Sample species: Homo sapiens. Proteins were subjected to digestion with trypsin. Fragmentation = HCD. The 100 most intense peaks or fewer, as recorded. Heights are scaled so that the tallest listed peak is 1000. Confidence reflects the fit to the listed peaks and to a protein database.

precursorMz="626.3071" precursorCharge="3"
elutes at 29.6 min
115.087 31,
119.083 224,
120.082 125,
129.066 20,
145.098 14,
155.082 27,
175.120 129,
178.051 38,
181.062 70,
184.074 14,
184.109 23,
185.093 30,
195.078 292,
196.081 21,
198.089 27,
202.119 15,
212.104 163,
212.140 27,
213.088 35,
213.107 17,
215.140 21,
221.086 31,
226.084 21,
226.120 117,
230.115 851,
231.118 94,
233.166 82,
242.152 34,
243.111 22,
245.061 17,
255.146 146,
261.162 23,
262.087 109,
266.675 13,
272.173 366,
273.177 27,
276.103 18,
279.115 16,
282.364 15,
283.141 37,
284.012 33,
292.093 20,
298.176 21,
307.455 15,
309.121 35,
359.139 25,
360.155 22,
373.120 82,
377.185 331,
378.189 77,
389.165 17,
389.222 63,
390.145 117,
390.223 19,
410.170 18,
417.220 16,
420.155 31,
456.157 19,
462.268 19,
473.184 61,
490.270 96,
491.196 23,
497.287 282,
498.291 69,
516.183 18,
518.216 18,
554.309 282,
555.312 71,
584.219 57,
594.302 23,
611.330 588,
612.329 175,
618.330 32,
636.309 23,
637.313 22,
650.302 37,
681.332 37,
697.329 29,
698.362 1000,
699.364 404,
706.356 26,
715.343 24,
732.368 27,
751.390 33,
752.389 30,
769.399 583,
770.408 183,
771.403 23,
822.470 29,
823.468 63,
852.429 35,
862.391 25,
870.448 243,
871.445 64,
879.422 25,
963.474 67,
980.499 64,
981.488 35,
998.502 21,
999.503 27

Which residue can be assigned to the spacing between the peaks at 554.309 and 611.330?
The separation is 57.021, consistent with glycine (G) at residue mass 57.021.

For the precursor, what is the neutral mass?
The value is 1875.899 Da, the product of (m/z − 1.00728) and 3.

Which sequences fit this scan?
* TQFLQNM(ox)QTASGGPQPR	99%

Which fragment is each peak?
175.120 = y1 | 272.173 = y2 | 497.287 = y4 | 554.309 = y5 | 611.330 = y6 | 698.362 = y7 | 769.399 = y8 | 870.448 = y9 | 998.502 = y10 | 230.115 = b2 | 377.185 = b3 | 490.270 = b4 | 618.330 = b5 | 732.368 = b6 | 255.146 = y2-NH3 | 594.302 = y6-NH3 | 681.332 = y7-NH3 | 751.390 = y8-H2O | 980.499 = y10-H2O | 981.488 = y10-NH3 | 879.422 = y16-H2O²⁺ | 212.104 = b2-H2O | 213.088 = b2-NH3 | 360.155 = b3-NH3 | 715.343 = b6-NH3 | 202.119 = a2 | 155.082 = int GP | 226.120 = int PQ | 233.166 = int FL-CO | 242.152 = int LQ | 243.111 = int QN | 261.162 = int FL | 262.087 = int NM(ox) | 276.103 = int M(ox)Q | 283.141 = int GPQ | 389.222 = int QFL | 390.145 = int QNM(ox) | 491.196 = int NM(ox)QT | 120.082 = imm(F) | 213.107 = b2-H2O+i | 231.118 = b2+i | 273.177 = y2+i | 378.189 = b3+i | 390.223 = int QFL+i | 498.291 = y4+i | 555.312 = y5+i | 612.329 = y6+i | 699.364 = y7+i | 752.389 = y8-H2O+i | 770.408 = y8+i | 871.445 = y9+i

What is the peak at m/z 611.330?
mz=611.330; ion=y6; description=the last 6 residues (GGPQPR), charge 1+

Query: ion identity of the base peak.
The ion observed at m/z 698.362 is y7. It represents the last 7 residues (SGGPQPR), charge 1+.